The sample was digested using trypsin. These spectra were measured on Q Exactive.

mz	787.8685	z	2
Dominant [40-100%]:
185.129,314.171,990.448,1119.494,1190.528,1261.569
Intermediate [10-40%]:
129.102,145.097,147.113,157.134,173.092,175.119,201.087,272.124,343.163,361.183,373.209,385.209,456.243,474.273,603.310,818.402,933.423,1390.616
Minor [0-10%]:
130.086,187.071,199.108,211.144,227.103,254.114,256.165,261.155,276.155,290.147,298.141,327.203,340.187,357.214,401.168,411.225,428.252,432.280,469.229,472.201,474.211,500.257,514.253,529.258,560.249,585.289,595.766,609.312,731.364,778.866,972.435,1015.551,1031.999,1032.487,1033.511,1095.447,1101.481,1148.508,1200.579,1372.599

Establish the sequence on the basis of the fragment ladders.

The precursor's neutral mass is 1573.722 Da, given m/z 787.8685 and charge 2+.

y series read C-terminus first; origin at water plus a proton (19.018):
y1 175.119: +156.101 = R
y2 290.147: +115.028 = D
y3 361.183: +71.036 = A
y4 474.273: +113.090 = L/I
y5 603.310: +129.037 = E
y6 731.364: +128.054 = Q
y7 818.402: +87.038 = S
y8 933.423: +115.021 = D
y9 990.448: +57.025 = G
y10 1119.494: +129.046 = E
y11 1190.528: +71.034 = A
y12 1261.569: +71.041 = A
y13 1390.616: +129.047 = E
Mass difference, last y ion to MH+: 184.11 = perhaps A + L/I (order unknown)

b-ion ladder, read starting at the N-terminus, from a single proton (1.007):
b2 185.129: +184.122 = perhaps A + L/I (order unknown)
b3 314.171: +129.042 = E
b4 385.209: +71.038 = A
b5 456.243: +71.034 = A
b6 585.289: +129.046 = E
b? 972.435: +387.146 = an unresolved gap
b? 1101.481: +129.046 = E

These steps get as far as <gap 184.122>EAAEGDSQELADR, leaving the gaps open. L = Leu or Ile.

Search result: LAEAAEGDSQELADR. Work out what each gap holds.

- LA: calculated 184.121, observed 184.122
The peptide's calculated mass is 1573.722 Da.

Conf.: secure, 99%
Fragment assignments: 157.13 (a2); 173.09 (AE-28 internal); 175.12 (y1); 185.13 (b2); 187.07 (EG internal); 201.09 (AE internal); 254.11 (AEA-18 internal); 272.12 (AEA internal); 290.15 (y2); 314.17 (b3); 343.16 (AEAA internal); 357.21 (a4); 361.18 (y3); 385.21 (b4); 401.17 (EAAE internal); 428.25 (a5); 456.24 (b5); 474.27 (y4); 560.25 (y10^2+); 585.29 (b6); 595.77 (y11^2+); 603.31 (y5); 731.36 (y6); 778.87 (prec-18^2+); 818.40 (y7); 933.42 (y8); 972.44 (b10); 990.45 (y9); 1101.48 (b11); 1119.49 (y10); 1190.53 (y11); 1261.57 (y12); 1372.60 (y13-18); 1390.62 (y13)